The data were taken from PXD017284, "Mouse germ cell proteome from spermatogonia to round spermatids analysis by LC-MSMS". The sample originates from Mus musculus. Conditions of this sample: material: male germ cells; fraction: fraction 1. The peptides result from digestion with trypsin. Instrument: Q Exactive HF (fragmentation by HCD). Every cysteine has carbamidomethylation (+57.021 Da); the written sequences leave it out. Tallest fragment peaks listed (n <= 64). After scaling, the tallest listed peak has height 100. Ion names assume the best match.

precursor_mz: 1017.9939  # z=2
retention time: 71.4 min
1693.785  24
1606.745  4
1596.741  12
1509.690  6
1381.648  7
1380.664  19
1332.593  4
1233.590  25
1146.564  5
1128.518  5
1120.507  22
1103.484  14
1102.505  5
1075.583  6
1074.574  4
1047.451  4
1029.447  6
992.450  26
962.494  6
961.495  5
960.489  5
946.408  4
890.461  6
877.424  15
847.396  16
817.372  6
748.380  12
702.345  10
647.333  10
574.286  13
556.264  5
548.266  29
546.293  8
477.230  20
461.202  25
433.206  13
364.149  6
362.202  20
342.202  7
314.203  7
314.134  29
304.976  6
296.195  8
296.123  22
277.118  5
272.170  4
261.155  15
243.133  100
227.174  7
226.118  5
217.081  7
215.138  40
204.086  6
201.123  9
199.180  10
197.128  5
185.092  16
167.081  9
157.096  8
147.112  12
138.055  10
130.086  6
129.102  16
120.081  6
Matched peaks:
147.112	y1 +K
261.155	y2 +N
362.202	y3 +T
477.230	y4 +D
548.266	y5 +A
647.333	y6 +V
748.380	y7 +T
877.424	y8 +E
992.450	y9 +D
1120.507	y10 +Q
1233.590	y11 +L
1380.664	y12 +F
1509.690	y13 +E
1596.741	y14 +S
1693.785	y15 +P
847.396	y15²⁺
243.133	b2 +LE
342.202	b3 +V
129.102	y1-H2O
130.086	y1-NH3
1102.505	y10-H2O
1103.484	y10-NH3
215.138	a2
314.203	a3
157.096	int(PS-CO)
167.081	int(PS-H2O)
185.092	int(PS)
197.128	int(VP)
201.123	int(TV)
217.081	int(SE)
277.118	int(EF)
296.123	int(PSE-H2O)
314.134	int(PSE)
364.149	int(SEF)
461.202	int(PSEF)
574.286	int(PSEFL)
702.345	int(PSEFLQ)
120.081	Imm-F
Hits:
#1 LEVPSEFLQDETVADTNK - 99%
Modifications: none
Calculated monoisotopic mass: 2033.9793 Da
Intensity explained: 80%
Bond coverage: 16 of 17
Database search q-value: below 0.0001
Protein match: Intraflagellar transport protein 81 homolog (Ift81, O35594)
Protein's organism: Mus musculus
Order taken from the database: L1-E2